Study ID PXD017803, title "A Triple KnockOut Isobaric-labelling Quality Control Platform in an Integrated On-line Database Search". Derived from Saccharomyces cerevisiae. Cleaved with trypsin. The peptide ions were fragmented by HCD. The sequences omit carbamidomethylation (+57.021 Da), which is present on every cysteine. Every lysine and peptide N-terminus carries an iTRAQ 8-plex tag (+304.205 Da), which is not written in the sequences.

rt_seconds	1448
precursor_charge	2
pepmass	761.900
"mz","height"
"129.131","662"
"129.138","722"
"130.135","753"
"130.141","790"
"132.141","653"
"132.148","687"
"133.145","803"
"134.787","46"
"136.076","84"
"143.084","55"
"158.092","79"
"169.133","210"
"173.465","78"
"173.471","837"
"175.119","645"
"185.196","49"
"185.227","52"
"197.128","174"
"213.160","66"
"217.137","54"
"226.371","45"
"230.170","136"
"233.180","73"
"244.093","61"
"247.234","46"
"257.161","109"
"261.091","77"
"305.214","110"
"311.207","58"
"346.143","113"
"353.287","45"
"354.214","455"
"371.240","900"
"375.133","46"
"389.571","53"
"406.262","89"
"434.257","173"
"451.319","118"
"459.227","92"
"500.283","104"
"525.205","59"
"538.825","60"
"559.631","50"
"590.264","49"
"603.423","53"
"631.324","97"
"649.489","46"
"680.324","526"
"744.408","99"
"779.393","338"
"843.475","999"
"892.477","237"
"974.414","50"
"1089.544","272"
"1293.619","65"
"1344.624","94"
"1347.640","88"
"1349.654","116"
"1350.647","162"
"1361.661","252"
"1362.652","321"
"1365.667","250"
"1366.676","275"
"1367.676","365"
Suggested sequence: EMDVLMEPVR
Probability correct: 99%
Could also be: nothing close
PTMs: only the fixed ones
Chemical formula: C58[13C]7H111N16[15N]O20S2
Calculated monoisotopic mass: 1521.7838 Da
Intensity explained: 35%
From protein: Protein MSS51, mitochondrial (MSS51, P32335)
Taxon: Saccharomyces cerevisiae
Order not fixed by the main ion series: M2-D3, P8-V9
Annotated peaks:
m/z 158.092: y1-NH3
m/z 175.119: y1
m/z 257.161: y2-NH3
m/z 305.214: cleaved tag
m/z 346.143: int MDV
m/z 354.214: y3-NH3
m/z 371.240: y3
m/z 406.262: a1
m/z 434.257: b1
m/z 459.227: int MDVL
m/z 500.283: y4
m/z 631.324: y5
m/z 680.324: b3
m/z 744.408: y6
m/z 779.393: b4
m/z 843.475: y7
m/z 892.477: b5
m/z 1089.544: y9